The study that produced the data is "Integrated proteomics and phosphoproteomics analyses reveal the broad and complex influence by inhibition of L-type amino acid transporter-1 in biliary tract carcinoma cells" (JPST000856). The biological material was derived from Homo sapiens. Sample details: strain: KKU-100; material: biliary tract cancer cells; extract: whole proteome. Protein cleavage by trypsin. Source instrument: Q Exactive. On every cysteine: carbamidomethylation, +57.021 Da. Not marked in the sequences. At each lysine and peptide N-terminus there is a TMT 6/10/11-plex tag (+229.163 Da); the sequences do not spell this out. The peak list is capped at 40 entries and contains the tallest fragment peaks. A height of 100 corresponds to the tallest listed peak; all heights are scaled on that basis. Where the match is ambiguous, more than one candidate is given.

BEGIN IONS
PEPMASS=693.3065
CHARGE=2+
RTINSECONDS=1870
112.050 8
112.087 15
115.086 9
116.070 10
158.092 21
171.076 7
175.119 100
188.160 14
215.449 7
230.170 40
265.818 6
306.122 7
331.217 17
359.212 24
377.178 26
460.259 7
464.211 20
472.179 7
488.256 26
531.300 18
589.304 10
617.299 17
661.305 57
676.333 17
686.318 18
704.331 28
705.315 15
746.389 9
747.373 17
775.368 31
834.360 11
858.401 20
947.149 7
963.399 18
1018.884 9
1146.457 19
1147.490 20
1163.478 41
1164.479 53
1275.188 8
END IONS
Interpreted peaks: y1 +R at 175.119 | y3 +SD at 377.178 | y4 +S at 464.211 | b1 +E at 359.212 | b2 +E at 488.256 | b3 +E at 617.299 | b4 +S at 704.331 | b5 +A at 775.368 | y1-17 at 158.092 | y7-64 at 705.315 | y8-64 at 834.360 | y9-64 at 963.399 | b4-18 at 686.318 | b6-64 at 858.401 | b9-64 at 1147.490 | a1 at 331.217 | a2 at 460.259 | a3 at 589.304 | a4 at 676.333 | a5 at 747.373 | p-64^2+ at 661.305 | R-17 immonium at 112.087 | tag ion at 230.170
Best match: EEESAM(+15.99)SSDR - 99%
Calculated mass: 1384.5979 Da
Precursor error: +0.4 ppm
Intensity explained: 71%
Bonds covered: 8 of 9
Order taken from the database: S8-D9